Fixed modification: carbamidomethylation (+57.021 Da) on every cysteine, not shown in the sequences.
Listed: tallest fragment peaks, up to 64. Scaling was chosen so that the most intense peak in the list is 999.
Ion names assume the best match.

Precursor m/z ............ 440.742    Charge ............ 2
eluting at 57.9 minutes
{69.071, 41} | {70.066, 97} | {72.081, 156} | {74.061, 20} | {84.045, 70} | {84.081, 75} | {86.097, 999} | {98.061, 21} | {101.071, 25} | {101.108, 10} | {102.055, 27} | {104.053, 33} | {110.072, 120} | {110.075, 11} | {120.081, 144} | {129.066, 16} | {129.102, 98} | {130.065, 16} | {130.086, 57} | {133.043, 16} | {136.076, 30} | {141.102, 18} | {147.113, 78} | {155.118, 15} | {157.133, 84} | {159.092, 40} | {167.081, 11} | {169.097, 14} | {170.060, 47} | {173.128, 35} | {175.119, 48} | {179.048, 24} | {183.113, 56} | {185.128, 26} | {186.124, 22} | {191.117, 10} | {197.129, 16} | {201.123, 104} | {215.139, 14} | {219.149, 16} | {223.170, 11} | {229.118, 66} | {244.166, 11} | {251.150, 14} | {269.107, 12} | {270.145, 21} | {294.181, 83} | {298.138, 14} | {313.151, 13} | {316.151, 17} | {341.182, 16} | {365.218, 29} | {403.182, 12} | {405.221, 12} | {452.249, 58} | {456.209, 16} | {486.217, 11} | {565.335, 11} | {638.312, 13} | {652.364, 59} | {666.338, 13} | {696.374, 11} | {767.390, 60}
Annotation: 147.113 = y1 +K | 294.181 = y2 +F | 365.218 = y3 +A | 452.249 = y4 +S | 565.335 = y5 +L | 652.364 = y6 +S | 767.390 = y7 +D | 229.118 = b2 +ID | 316.151 = b3 +S | 129.102 = y1-18 | 130.086 = y1-17 | 298.138 = b3-18 | 201.123 = a2 | 403.182 = internal-DSLS | 84.081 = K-17 immonium | 86.097 = L/I immonium | 101.108 = K immonium | 120.081 = F immonium
Likeliest peptide: IDSLSAFK [very strong]
Modified residues: none
Theoretical neutral mass: 879.4702 Da
Matched intensity: 59%
Measured neutral mass: 879.469 Da
Residues whose order the peaks leave open: none

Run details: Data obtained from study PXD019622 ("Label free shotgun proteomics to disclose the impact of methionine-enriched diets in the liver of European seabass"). The sample was sourced from Dicentrarchus labrax. Experimental condition: material: liver; time: 85 days of feeding. Proteolysis: trypsin. The instrument used was Q Exactive.